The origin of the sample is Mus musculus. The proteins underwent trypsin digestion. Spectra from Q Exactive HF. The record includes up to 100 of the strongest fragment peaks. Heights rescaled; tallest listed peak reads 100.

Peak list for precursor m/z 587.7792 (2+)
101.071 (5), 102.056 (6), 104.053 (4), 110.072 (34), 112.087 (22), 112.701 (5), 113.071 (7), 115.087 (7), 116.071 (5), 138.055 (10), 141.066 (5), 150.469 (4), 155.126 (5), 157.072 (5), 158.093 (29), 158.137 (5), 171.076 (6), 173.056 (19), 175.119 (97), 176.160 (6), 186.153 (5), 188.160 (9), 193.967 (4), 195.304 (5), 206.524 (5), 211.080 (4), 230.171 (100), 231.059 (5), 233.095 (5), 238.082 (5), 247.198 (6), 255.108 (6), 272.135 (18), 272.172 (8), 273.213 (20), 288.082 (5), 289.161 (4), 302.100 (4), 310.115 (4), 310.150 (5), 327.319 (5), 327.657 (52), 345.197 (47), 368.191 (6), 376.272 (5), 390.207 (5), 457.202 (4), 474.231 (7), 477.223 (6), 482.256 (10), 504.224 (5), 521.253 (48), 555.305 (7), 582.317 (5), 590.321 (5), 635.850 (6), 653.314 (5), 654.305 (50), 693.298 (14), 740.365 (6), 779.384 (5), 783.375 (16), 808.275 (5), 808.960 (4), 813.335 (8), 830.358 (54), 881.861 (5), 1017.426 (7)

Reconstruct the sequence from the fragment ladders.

The precursor at m/z 587.7792 with charge 2+ has a neutral mass of 1173.544 Da.

y series, C-terminal residue first, counted from water plus a proton (19.018):
y1 175.119: +156.101 = R
y2 289.161: +114.042 = N
y3 390.207: +101.046 = T
y4 521.253: +131.046 = M
y6 693.298: +172.045 = perhaps D + G (order unknown)
y7 830.358: +137.060 = H
Spacing between the final y ion and MH+: 344.19 = D with the terminal +229.16

b ions read from the N-terminal end; the starting point is a proton (1.007):
b1 345.197: +344.190 = D with the terminal +229.16
b2 482.256: +137.059 = H
b4 654.305: +172.049 = perhaps D + G (order unknown)

Putting the steps together: [TMT6plex]-DH<172.049>MTNR. This is not a full sequence.

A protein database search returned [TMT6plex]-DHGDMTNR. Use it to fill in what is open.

172.049 Da is GD, whose residues add up to 172.048.
The peptide's calculated mass is 1173.540 Da.

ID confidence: very strong, 99%
Assignments: Imm-M = 104.05, Imm-H = 110.07, Imm-R-NH3 = 112.09, y1-NH3 = 158.09, int GD = 173.06, y1 = 175.12, whole tag = 230.17, int MT = 233.10, y2-NH3 = 272.14, y2 = 289.16, int HGD = 310.12, b4++ = 327.66, b1 = 345.20, y3 = 390.21, b2 = 482.26, y4-NH3 = 504.22, y4 = 521.25, b4 = 654.31, y6 = 693.30, y7-NH3 = 813.34, y7 = 830.36